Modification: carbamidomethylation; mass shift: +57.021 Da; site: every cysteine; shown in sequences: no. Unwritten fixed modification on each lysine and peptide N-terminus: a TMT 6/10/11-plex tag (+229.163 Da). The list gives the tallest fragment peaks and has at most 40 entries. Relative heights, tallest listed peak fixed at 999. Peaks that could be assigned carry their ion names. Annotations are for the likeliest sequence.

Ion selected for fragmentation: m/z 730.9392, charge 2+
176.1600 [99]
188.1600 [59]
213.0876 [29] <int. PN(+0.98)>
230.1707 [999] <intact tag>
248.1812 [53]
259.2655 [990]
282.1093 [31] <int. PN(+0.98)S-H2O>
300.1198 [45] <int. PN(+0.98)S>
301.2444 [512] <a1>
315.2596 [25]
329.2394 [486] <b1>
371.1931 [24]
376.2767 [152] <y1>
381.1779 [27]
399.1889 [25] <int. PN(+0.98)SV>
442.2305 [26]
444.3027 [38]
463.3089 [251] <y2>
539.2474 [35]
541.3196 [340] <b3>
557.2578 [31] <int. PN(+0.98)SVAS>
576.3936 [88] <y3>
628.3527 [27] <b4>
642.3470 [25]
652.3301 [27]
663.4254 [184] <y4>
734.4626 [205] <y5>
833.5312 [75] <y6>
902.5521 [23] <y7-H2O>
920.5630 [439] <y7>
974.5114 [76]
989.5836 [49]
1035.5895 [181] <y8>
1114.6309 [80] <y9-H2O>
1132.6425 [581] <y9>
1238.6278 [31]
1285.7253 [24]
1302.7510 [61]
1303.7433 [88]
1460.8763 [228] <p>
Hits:
1. VPN(+0.98)SVASISK (firm, 99%)
PTMs: deamidation on N3; Calculated mass: 1459.8652 Da; Precursor mass error: -0.9 ppm; Intensity explained: 74%; Backbone bonds with an ion: 9 of 9; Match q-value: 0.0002; Taxon: Bacillus subtilis; Residues the ladder does not order: none

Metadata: The sample material stems from Bacillus subtilis PY79. Sample conditions: strain: PY79; material: mature spores; extract: high pH reversed-phase peptide fraction; fraction: 5. Proteins were subjected to digestion with trypsin. Recorded on Orbitrap Fusion.